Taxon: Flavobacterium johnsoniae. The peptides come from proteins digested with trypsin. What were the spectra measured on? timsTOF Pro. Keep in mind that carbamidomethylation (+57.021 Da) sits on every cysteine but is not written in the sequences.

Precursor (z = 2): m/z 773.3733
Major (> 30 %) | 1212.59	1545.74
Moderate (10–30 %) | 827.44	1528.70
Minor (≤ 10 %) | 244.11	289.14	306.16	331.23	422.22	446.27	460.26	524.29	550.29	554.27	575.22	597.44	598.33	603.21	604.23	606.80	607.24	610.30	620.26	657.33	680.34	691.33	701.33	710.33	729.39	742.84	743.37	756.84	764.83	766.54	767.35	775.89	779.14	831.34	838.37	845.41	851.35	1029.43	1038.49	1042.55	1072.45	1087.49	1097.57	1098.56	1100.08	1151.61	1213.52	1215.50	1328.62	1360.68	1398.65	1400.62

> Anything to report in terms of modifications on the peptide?
No, there is none to report.

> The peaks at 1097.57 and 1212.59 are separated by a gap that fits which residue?
The gap is 115.02, which matches aspartate (D), residue mass 115.03.

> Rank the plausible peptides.
WFDGNVETHEALK
Reliability: 0.99

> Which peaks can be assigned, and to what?
306.16 is a2, 331.23 is y3, 603.21 is b5-17, 606.80 is y11^2+, 620.26 is b5, 680.34 is y12^2+, 691.33 is b12-18^2+, 827.44 is y7, 831.34 is b7-17, 1097.57 is y10, 1212.59 is y11, 1215.50 is b10, 1545.74 is prec

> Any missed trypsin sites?
No site was missed.